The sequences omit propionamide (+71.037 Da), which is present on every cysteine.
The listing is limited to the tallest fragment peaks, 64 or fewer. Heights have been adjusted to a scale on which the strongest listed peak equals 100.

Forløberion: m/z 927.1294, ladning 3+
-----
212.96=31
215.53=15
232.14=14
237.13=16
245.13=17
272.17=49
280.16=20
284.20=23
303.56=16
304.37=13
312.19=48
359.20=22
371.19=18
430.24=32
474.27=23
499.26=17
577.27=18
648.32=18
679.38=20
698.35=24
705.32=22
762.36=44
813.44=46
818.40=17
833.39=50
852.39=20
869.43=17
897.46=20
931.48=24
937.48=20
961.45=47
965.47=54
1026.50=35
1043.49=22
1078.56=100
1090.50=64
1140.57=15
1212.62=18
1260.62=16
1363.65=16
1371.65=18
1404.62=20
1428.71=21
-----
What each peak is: 272.17: y2+ | 359.20: y3+ | 430.24: y4+ | 577.27: y5+ | 648.32: y6+ | 762.36: y7+ | 833.39: y8+ | 961.45: y9+ | 1090.50: y10+ | 1260.62: y12+ | 245.13: b2+ | 852.39: b6+ | 965.47: b7+ | 1078.56: b8+ | 698.35: y7-CH4SO+ | 1026.50: y10-CH4SO+ | 937.48: a7+ | 371.19: int LEQ | 705.32: int PFIEW[Dioxidation] | 818.40: int PFIEW[Dioxidation]I
Best match: FPFIEW[Dioxidation]IIPSLGSGLEQANAM[Oxidation]ASPR, 85%
Mods: dioxidation on W6 and oxidation on M21
Error: -0.8 ppm
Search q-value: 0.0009
Precursor neutral mass: 2778.366 Da
Order not shown by the fragments: F1-P2, F3-W6, P9-S13, G14-L15, P24-R25

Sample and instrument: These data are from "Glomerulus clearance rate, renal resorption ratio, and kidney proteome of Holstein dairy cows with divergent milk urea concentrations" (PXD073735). The analysed material came from Bos taurus. Experimental condition: strain: German Holstein; material: kidney cortex and medulla; medium: total mixed ration, 15% crude protein. The digesting enzyme was trypsin. Note that the instrument was Q Exactive HF.